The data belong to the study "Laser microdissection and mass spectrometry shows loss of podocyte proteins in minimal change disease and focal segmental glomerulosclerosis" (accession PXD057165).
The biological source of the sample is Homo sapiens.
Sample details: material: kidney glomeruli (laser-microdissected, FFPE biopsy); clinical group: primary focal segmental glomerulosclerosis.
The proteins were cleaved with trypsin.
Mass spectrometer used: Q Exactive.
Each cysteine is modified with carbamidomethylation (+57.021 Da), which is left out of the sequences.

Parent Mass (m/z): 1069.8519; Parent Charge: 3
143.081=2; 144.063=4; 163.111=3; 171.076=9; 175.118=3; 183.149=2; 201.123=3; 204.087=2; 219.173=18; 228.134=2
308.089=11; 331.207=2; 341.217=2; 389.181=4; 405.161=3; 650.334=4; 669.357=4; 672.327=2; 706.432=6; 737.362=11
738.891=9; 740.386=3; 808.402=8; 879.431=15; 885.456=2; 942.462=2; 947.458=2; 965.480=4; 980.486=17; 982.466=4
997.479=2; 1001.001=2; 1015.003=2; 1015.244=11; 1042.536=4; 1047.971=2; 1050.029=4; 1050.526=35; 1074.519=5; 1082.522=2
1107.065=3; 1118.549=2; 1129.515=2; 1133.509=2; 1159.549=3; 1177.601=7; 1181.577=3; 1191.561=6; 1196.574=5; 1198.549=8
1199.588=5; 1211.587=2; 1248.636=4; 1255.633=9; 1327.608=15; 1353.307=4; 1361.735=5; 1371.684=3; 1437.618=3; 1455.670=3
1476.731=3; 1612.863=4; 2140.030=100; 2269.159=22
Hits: unknown
Neutral mass: 3206.534 Da